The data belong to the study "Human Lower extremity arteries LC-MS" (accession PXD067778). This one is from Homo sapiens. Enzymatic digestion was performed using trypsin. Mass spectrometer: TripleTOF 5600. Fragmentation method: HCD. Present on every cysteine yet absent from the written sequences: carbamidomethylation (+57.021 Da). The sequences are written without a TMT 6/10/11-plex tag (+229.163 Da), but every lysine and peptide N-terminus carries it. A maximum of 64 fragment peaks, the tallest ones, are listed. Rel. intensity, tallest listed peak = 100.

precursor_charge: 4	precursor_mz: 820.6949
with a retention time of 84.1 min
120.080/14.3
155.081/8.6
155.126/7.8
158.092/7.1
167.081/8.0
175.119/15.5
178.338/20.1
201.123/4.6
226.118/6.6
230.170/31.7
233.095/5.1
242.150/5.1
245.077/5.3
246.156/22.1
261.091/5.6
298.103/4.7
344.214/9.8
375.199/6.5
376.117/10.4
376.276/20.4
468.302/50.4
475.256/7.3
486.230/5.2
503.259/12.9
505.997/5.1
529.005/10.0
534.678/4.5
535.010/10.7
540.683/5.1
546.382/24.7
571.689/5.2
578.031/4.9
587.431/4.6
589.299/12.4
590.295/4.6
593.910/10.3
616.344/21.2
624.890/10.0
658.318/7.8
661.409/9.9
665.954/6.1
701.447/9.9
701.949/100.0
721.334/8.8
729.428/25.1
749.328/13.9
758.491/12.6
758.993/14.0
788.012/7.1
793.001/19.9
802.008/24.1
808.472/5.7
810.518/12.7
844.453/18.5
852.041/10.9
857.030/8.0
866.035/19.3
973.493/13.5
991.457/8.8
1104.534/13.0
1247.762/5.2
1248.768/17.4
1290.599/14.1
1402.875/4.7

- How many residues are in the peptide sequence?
  Residues: 22.

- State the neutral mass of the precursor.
  Applying (m/z − 1.00728) × 4 yields 3278.750 Da.

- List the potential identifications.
  KKLETDISQMQGEMEDILQEAR [99%]

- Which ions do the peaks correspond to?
  158.092 [y1-NH3] | 175.119 [y1] | 201.123 [internal IS] | 230.170 [intact tag] | 233.095 [internal EM-CO] | 242.150 [internal LQ] | 245.077 [internal ED] | 246.156 [y2] | 261.091 [internal EM] | 375.199 [y3] | 376.117 [internal MED] | 468.302 [b6+++] | 486.230 [y4-NH3] | 503.259 [y4] | 505.997 [b7+++] | 535.010 [b8+++] | 587.431 [b1] | 593.910 [b4++] | 616.344 [y5] | 701.949 [b6++] | 729.428 [y6] | 758.491 [b7++] | 758.993 [b7++ isotope] | 793.001 [b8-H2O++] | 802.008 [b8++] | 844.453 [y7] | 857.030 [b9-H2O++] | 866.035 [b9++] | 973.493 [y8] | 1104.534 [y9] | 1290.599 [y11] | 1402.875 [b6]